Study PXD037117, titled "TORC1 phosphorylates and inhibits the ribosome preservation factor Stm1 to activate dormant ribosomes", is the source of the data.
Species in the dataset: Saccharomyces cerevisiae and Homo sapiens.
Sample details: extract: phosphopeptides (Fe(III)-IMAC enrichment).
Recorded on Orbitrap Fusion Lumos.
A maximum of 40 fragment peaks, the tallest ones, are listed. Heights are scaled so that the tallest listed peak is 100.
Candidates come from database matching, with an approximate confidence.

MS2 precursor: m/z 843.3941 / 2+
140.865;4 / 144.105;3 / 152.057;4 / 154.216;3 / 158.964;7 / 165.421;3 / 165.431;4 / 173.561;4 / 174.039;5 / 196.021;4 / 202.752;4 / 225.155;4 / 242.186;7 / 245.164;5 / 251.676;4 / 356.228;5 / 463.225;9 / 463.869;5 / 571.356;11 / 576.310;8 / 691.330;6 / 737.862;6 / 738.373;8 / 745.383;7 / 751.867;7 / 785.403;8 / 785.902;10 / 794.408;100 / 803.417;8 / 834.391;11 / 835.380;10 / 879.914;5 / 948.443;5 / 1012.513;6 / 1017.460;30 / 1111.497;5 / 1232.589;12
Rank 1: LKNSKS[Phospho]QEDISNSR
Confidence: confident, 98%
Alternatives: none in contention
PTMs: phosphorylation on S6 | Molecular formula: C64H113N22O29P | Precursor mass error: -2.7 ppm | Share of listed intensity explained: 66% | Cleavages seen: 7 of 13 | Precursor neutral mass: 1684.774 Da | Order not fixed by the main ion series: L1-K2, S4-K5, Q7-E8, S11-R14
Peaks accounted for:
463.225  y4
576.310  y5
691.330  y6
948.443  y8
242.186  b2
356.228  b3
571.356  b5
1017.460  y9-H3PO4
1232.589  y11-H3PO4
737.862  y13-H3PO4(2+)
225.155  b2-NH3
1012.513  b9-H3PO4
794.408  parent-H3PO4(2+)
834.391  parent-H2O(2+)
738.373  y13-H3PO4(2+) M+1